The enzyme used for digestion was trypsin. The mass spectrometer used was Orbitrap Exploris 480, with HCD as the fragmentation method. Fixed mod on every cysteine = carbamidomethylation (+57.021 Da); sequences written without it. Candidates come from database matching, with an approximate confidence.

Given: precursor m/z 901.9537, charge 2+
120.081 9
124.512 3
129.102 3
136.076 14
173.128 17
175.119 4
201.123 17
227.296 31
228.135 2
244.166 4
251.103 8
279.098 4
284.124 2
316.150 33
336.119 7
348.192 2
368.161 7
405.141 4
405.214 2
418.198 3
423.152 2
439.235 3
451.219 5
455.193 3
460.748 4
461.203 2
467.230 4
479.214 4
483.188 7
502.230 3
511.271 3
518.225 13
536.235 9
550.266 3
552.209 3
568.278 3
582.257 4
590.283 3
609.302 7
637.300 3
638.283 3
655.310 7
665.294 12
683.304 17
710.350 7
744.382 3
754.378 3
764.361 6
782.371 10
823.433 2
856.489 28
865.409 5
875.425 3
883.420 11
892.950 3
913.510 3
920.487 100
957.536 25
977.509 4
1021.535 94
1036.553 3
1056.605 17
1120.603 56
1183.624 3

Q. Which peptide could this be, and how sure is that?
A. SLDYGFVTPLTSM(+15.99)SIR
Chance of being right: 99%

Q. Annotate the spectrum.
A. Imm-F 120.081, Imm-Y 136.076, a(2)+ 173.128, y(1)+ 175.119, b(2)+ 201.123, internal DY-CO 251.103, internal DY 279.098, b(3)+ 316.150, internal DYG 336.119, internal FVT 348.192, internal YGF 368.161, internal GFVT 405.214, internal TSM(+15.99)S 423.152, a(4)+ 451.219, y(8)++ 460.748, b(4)-H2O+ 461.203, internal YGFV 467.230, b(4)+ 479.214, internal DYGF 483.188, y(9)++ 511.271, b(5)-H2O+ 518.225, b(5)+ 536.235, y(5)+ 609.302, a(6)+ 655.310, b(6)-H2O+ 665.294, b(6)+ 683.304, y(6)+ 710.350, y(13)++ 744.382, a(7)+ 754.378, b(7)-H2O+ 764.361, b(7)+ 782.371, y(7)+ 823.433, y(8)-CH4SO+ 856.489, b(8)-H2O+ 865.409, b(8)+ 883.420, p-H2O++ 892.950, y(8)+ 920.487, y(9)-CH4SO+ 957.536, y(9)+ 1021.535, y(10)-CH4SO+ 1056.605, y(10)+ 1120.603

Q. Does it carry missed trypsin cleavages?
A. There are none.

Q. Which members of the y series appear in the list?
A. y1, y5, y6, y7, y8, y9, y10 and y13.

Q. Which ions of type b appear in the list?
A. b2, b3, b4, b5, b6, b7 and b8.